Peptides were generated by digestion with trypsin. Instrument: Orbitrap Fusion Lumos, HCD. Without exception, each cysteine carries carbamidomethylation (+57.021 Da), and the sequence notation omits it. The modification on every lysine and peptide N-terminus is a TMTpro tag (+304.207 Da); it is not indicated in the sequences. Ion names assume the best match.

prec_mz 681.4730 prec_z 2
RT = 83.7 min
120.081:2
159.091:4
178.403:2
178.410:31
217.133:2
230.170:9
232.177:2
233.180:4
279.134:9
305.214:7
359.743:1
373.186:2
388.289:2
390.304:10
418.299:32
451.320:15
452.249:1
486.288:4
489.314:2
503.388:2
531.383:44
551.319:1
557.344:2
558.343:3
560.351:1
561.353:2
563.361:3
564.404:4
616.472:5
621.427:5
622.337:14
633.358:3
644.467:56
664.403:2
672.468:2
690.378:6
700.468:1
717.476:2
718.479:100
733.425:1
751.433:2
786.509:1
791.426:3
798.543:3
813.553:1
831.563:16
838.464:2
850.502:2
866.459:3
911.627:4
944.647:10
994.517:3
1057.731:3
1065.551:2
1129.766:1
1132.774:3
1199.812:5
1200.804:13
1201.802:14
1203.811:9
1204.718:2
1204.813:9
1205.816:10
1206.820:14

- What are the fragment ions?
  m/z 451.320: y1
m/z 564.404: y2
m/z 621.427: y3
m/z 718.479: y4
m/z 359.743: y4^2
m/z 831.563: y5
m/z 944.647: y6
m/z 418.299: b1
m/z 531.383: b2
m/z 644.467: b3
m/z 798.543: b5
m/z 911.627: b6
m/z 700.468: y4-H2O
m/z 390.304: a1
m/z 503.388: a2
m/z 616.472: a3
m/z 672.468: p-H2O^2
m/z 305.214: intact tag

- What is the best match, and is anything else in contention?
  LLLPGLK (99%)